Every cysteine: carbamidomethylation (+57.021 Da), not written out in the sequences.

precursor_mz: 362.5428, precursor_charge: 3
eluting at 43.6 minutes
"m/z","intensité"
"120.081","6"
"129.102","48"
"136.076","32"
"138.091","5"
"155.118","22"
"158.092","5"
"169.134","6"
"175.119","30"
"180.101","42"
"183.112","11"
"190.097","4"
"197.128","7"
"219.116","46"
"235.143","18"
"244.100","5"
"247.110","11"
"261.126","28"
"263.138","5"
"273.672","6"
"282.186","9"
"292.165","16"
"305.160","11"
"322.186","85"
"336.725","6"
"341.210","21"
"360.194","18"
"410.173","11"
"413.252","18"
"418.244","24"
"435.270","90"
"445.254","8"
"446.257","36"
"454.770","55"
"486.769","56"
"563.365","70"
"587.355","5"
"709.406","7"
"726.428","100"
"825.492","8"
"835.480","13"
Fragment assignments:
y1: 175.12
y2: 322.19
y3: 435.27
y4: 563.37
y4²⁺: 282.19
y5: 726.43
y6: 825.49
y6²⁺: 413.25
y7²⁺: 486.77
b2: 261.13
b3: 360.19
y1-NH3: 158.09
y2-NH3: 305.16
y3-NH3: 418.24
y4-NH3²⁺: 273.67
y5-NH3: 709.41
y7-CH4SO²⁺: 454.77
b2-CH4SO: 197.13
b5-CH4SO: 587.36
p-CH4SO³⁺: 341.21
int(M[+15.9949]V-CO): 219.12
int(VY-CO): 235.14
int(M[+15.9949]V): 247.11
int(VY): 263.14
int(YK): 292.17
int(M[+15.9949]VY): 410.17
immonium F: 120.08
immonium Y: 136.08
Peptide: IM[+15.9949]VYKIFR
Conf.: confident, 99%
Monoisotopic mass: 1084.6103 Da
Mass error: -3.5 ppm
Protein: Mediator of RNA polymerase II transcription subunit 18 (MED18, Q9BUE0)
Protein positions: 143-150
Measured neutral mass: 1084.607 Da

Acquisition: Sampled organism(s): Homo sapiens. Digestion of the proteins employed trypsin. Acquired with HCD fragmentation.